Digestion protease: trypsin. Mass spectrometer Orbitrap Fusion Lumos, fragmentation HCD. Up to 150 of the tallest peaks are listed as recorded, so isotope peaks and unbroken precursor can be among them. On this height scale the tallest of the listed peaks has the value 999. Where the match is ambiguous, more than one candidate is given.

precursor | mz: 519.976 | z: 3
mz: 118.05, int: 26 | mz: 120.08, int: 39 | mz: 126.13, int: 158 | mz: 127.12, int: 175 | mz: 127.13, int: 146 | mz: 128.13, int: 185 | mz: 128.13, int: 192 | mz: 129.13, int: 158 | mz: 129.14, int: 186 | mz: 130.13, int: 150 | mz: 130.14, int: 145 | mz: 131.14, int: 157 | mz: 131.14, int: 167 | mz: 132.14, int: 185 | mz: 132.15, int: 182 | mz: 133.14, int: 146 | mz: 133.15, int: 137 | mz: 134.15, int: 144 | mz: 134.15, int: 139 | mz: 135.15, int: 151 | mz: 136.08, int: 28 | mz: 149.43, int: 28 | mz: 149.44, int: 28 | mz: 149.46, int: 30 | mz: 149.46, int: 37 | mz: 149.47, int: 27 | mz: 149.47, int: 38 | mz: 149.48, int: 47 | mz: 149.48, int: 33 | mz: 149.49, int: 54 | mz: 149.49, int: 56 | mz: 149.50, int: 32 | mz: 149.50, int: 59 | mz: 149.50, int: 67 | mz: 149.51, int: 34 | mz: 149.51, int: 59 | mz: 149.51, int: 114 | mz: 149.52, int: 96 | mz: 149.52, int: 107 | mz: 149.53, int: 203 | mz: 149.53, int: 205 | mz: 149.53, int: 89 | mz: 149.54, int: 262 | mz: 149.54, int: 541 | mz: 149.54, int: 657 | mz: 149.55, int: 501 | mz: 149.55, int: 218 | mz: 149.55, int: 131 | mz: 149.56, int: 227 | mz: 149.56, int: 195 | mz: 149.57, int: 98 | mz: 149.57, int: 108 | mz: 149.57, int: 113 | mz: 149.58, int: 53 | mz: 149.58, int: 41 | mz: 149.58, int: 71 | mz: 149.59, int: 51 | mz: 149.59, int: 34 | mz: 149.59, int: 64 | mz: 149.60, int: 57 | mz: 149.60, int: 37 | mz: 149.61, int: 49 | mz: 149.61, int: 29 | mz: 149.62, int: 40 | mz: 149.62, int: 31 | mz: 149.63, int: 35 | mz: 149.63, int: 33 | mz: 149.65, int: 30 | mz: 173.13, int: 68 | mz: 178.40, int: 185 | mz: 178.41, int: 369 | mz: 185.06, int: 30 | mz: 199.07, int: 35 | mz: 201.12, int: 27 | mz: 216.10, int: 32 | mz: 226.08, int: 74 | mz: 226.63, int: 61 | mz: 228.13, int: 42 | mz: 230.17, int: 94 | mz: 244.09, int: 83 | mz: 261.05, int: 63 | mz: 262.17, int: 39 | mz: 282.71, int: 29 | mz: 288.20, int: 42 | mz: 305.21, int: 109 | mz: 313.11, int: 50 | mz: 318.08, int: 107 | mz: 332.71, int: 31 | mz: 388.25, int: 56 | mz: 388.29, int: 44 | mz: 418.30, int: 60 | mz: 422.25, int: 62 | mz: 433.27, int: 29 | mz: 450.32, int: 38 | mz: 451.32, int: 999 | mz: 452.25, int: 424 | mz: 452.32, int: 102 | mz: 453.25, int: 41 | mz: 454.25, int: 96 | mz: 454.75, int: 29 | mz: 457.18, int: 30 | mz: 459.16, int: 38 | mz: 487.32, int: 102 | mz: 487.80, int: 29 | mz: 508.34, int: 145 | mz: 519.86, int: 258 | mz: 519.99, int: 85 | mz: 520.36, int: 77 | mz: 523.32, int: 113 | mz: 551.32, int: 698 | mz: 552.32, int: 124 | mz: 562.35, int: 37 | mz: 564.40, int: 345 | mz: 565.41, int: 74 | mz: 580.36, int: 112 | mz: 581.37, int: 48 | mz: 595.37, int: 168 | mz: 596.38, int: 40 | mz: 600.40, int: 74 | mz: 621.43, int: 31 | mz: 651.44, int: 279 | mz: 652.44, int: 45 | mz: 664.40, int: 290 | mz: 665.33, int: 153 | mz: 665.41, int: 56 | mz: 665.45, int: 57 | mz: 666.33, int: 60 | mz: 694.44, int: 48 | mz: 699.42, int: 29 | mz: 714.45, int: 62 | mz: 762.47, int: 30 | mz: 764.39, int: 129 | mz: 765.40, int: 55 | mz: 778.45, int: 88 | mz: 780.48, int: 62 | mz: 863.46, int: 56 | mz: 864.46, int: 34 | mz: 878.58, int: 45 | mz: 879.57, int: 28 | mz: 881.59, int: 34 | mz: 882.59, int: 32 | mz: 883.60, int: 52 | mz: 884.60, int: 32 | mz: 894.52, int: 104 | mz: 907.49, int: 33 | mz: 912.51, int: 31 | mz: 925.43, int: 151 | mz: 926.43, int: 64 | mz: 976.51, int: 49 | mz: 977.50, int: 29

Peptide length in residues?
It has 8 residues.

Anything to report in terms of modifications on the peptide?
Yes: a TMTpro tag on the N-terminus, oxidation on M1 and a TMTpro tag on K8.

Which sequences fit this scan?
{"(+304.21)-M(+15.99)VLNESLK(+304.21)": "99%"}

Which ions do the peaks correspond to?
tag reporter 126.13, tag reporter 127.12, tag reporter 127.13, tag reporter 128.13, tag reporter 128.13, tag reporter 129.13, tag reporter 129.14, tag reporter 130.13, tag reporter 130.14, tag reporter 131.14, tag reporter 131.14, tag reporter 132.14, tag reporter 132.15, tag reporter 133.14, tag reporter 133.15, tag reporter 134.15, tag reporter 134.15, tag reporter 135.15, y2^2 282.71, intact tag 305.21, y1 451.32, b1 452.25, y1 iso1 452.32, b1 iso1 453.25, b2-CH4SO 487.32, a2 523.32, b2 551.32, b2 iso1 552.32, y2 564.40, y2 iso1 565.41, b3-CH4SO 600.40, y3 651.44, y3 iso1 652.44, b3 664.40, b3 iso1 665.41, b4-CH4SO 714.45, y4-H2O 762.47, b4 778.45, y4 780.48, y5 894.52, b5 907.49, b6-H2O 976.51, b6-NH3 977.50

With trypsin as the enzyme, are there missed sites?
No missed sites.

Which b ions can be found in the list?
b1, b2, b3, b4 and b5.

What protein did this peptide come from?
Ribosomal RNA processing protein 1 homolog A (RRP1, P56182), residues 124 to 131.

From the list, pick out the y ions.
y1, y2, y3, y4 and y5.